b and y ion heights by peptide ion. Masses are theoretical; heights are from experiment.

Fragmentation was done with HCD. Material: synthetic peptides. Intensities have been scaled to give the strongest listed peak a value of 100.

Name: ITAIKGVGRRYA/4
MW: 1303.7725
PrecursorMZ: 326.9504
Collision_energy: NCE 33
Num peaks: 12
215.139 1 b(2)
311.675 2 y(5)++
340.542 5 y(9)+++
361.209 2 y(6)++
364.221 4 y(10)+++
389.720 38 y(7)++
397.903 2 y(11)+++
409.219 3 y(3)
453.767 100 y(8)++
510.309 82 y(9)++
545.828 30 y(10)++
778.432 4 y(7)

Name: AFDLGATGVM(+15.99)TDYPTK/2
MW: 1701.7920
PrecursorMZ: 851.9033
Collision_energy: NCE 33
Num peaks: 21
147.113 6 y(1)
219.113 27 b(2)
248.160 7 y(2)
334.140 100 b(3)
345.213 49 y(3)
504.245 7 b(5)
508.277 38 y(4)
564.766 3 y(10)++
575.282 5 b(6)
623.304 7 y(5)
676.330 4 b(7)
724.351 11 y(6)
733.352 2 b(8)
871.387 16 y(7)
970.455 5 y(8)
1027.476 26 y(9)
1128.524 25 y(10)
1199.561 10 y(11)
1256.583 28 y(12)
1369.667 4 y(13)
1484.694 3 y(14)

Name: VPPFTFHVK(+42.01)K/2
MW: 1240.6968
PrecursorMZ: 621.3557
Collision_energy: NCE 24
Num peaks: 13
147.113 2 y(1)
197.128 17 b(2)
294.181 1 b(3)
317.218 2 y(2)
523.295 15 y(8)++
553.346 2 y(4)
571.821 100 y(9)++
700.414 1 y(5)
801.462 2 y(6)
826.425 1 b(7)
948.530 2 y(7)
1045.583 53 y(8)
1095.599 1 b(9)

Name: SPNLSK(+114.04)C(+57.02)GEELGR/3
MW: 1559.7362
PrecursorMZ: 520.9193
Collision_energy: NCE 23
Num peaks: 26
175.119 3 y(1)
185.092 22 b(2)
232.140 14 y(2)
299.135 10 b(3)
345.224 23 y(3)
371.198 6 b(6)++
410.685 18 y(7)++
412.219 33 b(4)
451.213 16 b(7)++
474.267 45 y(4)
479.724 3 b(8)++
499.251 15 b(5)
531.753 29 y(8)++
544.245 15 b(9)++
575.269 100 y(9)++
603.310 15 y(5)
608.767 10 b(10)++
631.812 41 y(10)++
660.331 60 y(6)
665.309 3 b(11)++
688.833 76 y(11)++
737.359 8 y(12)++
741.389 6 b(6)
820.362 25 y(7)
901.420 3 b(7)
1149.532 2 y(9)

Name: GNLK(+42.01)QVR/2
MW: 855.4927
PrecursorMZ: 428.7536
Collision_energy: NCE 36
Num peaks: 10
172.072 40 b(2)
175.119 66 y(1)
228.134 11 b(4)++
274.187 25 y(2)
285.156 8 b(3)
343.221 2 y(5)++
400.243 3 y(6)++
402.246 100 y(3)
572.352 98 y(4)
685.436 51 y(5)

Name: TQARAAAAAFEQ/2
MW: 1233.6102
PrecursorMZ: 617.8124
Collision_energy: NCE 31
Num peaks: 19
147.076 92 y(1)
230.114 5 b(2)
276.119 21 y(2)
335.685 3 b(7)++
371.204 15 b(8)++
406.722 23 b(9)++
423.187 13 y(3)
457.252 5 b(4)
480.257 3 b(10)++
494.225 5 y(4)
528.289 3 b(5)
565.262 4 y(5)
599.326 9 b(6)
670.363 16 b(7)
741.400 39 b(8)
812.437 100 b(9)
959.506 75 b(10)
1005.511 7 y(10)
1088.548 75 b(11)

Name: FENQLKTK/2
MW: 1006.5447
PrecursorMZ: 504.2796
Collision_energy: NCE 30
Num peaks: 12
147.113 22 y(1)
248.160 29 y(2)
277.118 49 b(2)
366.224 15 y(6)++
376.255 19 y(3)
391.161 5 b(3)
430.745 14 y(7)++
489.340 19 y(4)
519.220 7 b(4)
617.398 11 y(5)
731.441 100 y(6)
860.484 28 y(7)

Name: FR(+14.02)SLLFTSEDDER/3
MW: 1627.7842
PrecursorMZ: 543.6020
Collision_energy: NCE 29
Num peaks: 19
175.119 9 y(1)
259.658 1 b(4)++
304.162 56 y(2)
375.649 7 y(6)++
389.734 2 b(6)++
405.224 2 b(3)
419.188 15 y(3)
426.173 8 y(7)++
440.258 8 b(7)++
518.309 29 b(4)
534.215 54 y(4)
631.393 92 b(5)
663.258 49 y(5)
750.290 100 y(6)
778.461 61 b(6)
851.338 58 y(7)
879.509 14 b(7)
966.541 2 b(8)
998.406 8 y(8)

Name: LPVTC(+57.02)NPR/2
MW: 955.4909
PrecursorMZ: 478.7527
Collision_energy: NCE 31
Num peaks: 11
175.119 1 y(1)
211.144 14 b(2)
272.172 5 y(2)
310.213 2 b(3)
324.150 2 y(5)++
386.215 4 y(3)
422.211 76 y(7)++
546.245 16 y(4)
647.293 100 y(5)
746.361 59 y(6)
843.414 27 y(7)

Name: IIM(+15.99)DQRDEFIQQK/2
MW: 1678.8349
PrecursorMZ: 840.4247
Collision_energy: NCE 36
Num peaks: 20
147.113 75 y(1)
227.175 52 b(2)
275.171 71 y(2)
374.211 12 b(3)
387.202 8 b(6)++
403.230 25 y(3)
509.237 35 b(8)++
516.314 26 y(4)
582.771 20 b(9)++
596.309 49 y(9)++
663.382 9 y(5)
792.425 6 y(6)
888.424 12 b(7)
1017.467 83 b(8)
1164.535 100 b(9)
1191.612 23 y(9)
1277.620 65 b(10)
1306.639 9 y(10)
1405.678 11 b(11)
1453.674 9 y(11)

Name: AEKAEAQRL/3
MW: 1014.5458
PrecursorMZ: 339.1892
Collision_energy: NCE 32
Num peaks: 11
132.102 4 y(1)
201.087 14 b(2)
288.203 13 y(2)
329.182 11 b(3)
400.219 11 b(4)
408.240 12 y(7)++
416.262 28 y(3)
487.299 55 y(4)
529.262 3 b(5)
616.341 43 y(5)
687.378 100 y(6)

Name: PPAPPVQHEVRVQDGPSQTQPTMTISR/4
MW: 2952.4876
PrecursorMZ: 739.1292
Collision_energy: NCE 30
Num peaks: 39
175.119 2 y(1)
195.113 2 b(2)
262.151 2 y(2)
266.150 5 b(3)
363.203 1 b(4)
375.235 2 y(3)
403.215 16 y(7)++
412.724 1 b(8)++
476.283 6 y(4)
477.246 3 b(9)++
517.607 1 b(14)+++
536.615 4 b(15)+++
559.324 2 b(6)
568.965 1 b(16)+++
597.976 8 b(17)+++
604.830 1 b(11)++
607.323 8 y(5)
625.314 2 y(11)++
634.655 7 y(17)+++
640.662 8 b(18)+++
654.365 3 b(12)++
674.345 8 b(19)+++
687.382 3 b(7)
702.351 1 y(13)++
708.371 9 y(6)
717.031 2 b(20)+++
718.394 5 b(13)++
756.378 1 y(20)+++
775.907 10 b(14)++
804.418 13 b(15)++
805.424 100 y(7)
896.460 11 b(17)++
933.482 8 y(8)
951.479 2 y(17)++
953.484 4 b(9)
960.490 14 b(18)++
1011.014 5 b(19)++
1034.530 6 y(9)
1075.043 8 b(20)++

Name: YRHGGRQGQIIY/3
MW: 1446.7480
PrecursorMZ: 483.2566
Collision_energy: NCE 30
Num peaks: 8
182.081 28 y(1)
295.165 5 y(2)
320.172 2 b(2)
456.731 2 b(8)++
457.231 2 b(3)
520.760 84 b(9)++
577.302 100 b(10)++
633.844 40 b(11)++